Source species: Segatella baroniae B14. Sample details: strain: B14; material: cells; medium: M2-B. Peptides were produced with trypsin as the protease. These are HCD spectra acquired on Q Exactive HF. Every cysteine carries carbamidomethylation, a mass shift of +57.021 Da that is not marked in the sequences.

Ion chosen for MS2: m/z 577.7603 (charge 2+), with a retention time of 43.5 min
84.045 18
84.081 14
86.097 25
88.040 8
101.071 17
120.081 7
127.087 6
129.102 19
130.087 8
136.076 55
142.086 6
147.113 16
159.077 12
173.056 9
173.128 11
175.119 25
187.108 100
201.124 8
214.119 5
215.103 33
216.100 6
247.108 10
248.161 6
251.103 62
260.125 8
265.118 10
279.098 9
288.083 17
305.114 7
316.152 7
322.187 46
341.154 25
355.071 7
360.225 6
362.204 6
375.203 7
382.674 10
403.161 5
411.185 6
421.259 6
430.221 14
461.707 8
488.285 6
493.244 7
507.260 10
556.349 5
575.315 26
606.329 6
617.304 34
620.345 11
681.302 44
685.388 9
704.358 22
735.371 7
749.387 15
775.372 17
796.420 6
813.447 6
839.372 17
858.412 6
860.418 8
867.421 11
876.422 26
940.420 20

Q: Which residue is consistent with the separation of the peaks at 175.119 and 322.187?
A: Between the peaks lies a gap of 147.068, matching phenylalanine (F), for which the residue mass is 147.068.

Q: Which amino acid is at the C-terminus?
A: R (arginine).

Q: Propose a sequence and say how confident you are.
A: DVTGTPM[+15.9949]DFR
Estimated probability: 0.99

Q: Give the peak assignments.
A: 175.119 (y1) | 322.187 (y2) | 681.302 (y5) | 341.154 (y5(2+)) | 839.372 (y7) | 940.420 (y8) | 215.103 (b2) | 316.152 (b3) | 617.304 (y5-CH4SO) | 382.674 (y6-H2O(2+)) | 775.372 (y7-CH4SO) | 411.185 (y7-H2O(2+)) | 876.422 (y8-CH4SO) | 461.707 (y8-H2O(2+)) | 88.040 (a1) | 187.108 (a2) | 260.125 (internal TGT) | 120.081 (immonium F)